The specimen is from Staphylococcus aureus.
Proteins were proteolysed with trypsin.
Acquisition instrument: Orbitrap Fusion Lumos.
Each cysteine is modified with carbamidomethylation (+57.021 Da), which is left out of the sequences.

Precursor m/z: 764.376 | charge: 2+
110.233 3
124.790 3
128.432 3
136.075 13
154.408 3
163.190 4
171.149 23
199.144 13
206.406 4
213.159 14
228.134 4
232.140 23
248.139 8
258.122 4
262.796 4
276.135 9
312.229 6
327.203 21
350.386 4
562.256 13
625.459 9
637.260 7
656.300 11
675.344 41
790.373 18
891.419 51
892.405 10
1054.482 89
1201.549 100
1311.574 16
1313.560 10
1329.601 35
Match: VVQFYTDLNTDGR
Probability: 99%
Alternative assignments: none close
Molecular formula: C67H102N18O23 | Share of listed intensity explained: 82% | Cleavages seen: 8 of 12 | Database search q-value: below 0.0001 | Precursor neutral mass: 1526.737 Da | Order taken from the database: N9-D11, G12-R13
Fragment assignments:
immonium Y: 136.075
a2: 171.149
b2: 199.144
internal VQ: 228.134
y2: 232.140
internal QF-CO: 248.139
internal QF: 276.135
b3: 327.203
y5: 562.256
y11-H2O^2: 656.300
y6: 675.344
y7: 790.373
y8: 891.419
y9: 1054.482
y10: 1201.549
y11: 1329.601